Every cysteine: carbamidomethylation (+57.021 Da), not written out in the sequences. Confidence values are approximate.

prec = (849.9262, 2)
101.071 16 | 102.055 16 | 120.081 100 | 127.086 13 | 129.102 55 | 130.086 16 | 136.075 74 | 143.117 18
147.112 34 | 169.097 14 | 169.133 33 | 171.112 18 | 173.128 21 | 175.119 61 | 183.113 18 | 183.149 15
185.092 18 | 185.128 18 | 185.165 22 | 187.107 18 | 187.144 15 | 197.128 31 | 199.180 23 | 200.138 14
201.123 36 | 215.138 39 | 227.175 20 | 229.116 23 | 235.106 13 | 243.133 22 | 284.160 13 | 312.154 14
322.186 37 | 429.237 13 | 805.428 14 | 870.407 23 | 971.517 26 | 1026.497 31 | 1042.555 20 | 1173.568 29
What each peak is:
y1+ +R: 175.119
y2+ +F: 322.186
y7+: 870.407
y9+ +GV: 1026.497
y10+ +F: 1173.568
b2+ +EL: 243.133
b3-H2O+: 312.154
a1+: 102.055
a2+: 215.138
internal PV-CO: 169.133
internal LS-CO: 173.128
internal LS-H2O: 183.113
internal SP: 185.092
internal PV: 197.128
internal LS: 201.123
internal SPV: 284.160
immonium F: 120.081
immonium Y: 136.075
Suggested sequence: ELSPVFGVYGNVDFR (uncertain) or EISPVFGVYGNVDFR (uncertain)
Mass alone cannot separate the I and L versions.

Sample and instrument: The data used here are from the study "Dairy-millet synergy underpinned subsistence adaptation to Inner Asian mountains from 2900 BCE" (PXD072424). The proteins had been digested by trypsin. MS used: Q Exactive HF.